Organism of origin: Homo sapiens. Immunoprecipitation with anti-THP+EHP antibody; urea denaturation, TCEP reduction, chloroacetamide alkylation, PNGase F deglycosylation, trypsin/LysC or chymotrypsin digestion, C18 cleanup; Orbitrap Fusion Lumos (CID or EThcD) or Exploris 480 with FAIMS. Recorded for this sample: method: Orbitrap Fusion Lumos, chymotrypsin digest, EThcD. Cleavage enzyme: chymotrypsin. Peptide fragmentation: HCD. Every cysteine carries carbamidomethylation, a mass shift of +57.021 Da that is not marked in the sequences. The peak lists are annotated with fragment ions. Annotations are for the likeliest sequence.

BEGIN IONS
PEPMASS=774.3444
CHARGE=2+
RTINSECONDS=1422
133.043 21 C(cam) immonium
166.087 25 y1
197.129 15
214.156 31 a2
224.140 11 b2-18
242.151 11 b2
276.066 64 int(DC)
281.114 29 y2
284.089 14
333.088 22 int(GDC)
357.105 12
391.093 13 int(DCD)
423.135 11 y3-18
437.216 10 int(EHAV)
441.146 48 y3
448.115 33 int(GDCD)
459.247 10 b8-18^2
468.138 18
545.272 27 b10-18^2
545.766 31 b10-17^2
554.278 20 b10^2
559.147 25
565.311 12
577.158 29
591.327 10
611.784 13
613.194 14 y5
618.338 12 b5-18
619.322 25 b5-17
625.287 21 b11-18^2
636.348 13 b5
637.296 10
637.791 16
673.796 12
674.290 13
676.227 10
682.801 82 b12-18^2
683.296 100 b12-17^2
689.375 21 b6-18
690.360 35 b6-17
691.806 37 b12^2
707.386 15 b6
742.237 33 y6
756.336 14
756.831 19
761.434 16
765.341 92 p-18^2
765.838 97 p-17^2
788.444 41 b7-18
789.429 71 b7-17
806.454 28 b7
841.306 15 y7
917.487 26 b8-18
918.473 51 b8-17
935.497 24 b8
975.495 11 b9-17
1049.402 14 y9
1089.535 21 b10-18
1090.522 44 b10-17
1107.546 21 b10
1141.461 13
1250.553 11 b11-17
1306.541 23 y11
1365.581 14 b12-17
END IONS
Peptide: QLKEHAVEGDCDF
How sure: confident, 99%
PTMs: only the fixed ones
Calculated monoisotopic mass: 1546.6722 Da
Explained intensity: 84%
Cleavages seen: 9 of 12
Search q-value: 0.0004
Protein match: Alpha-2-HS-glycoprotein (AHSG, P02765)
Protein positions: 104-116
Protein's organism: Homo sapiens
Precursor neutral mass: 1546.674 Da
Peptide ends: one end was not made by the enzyme
Residues whose order the peaks leave open: Q1-L2, K3-E4, G9-D10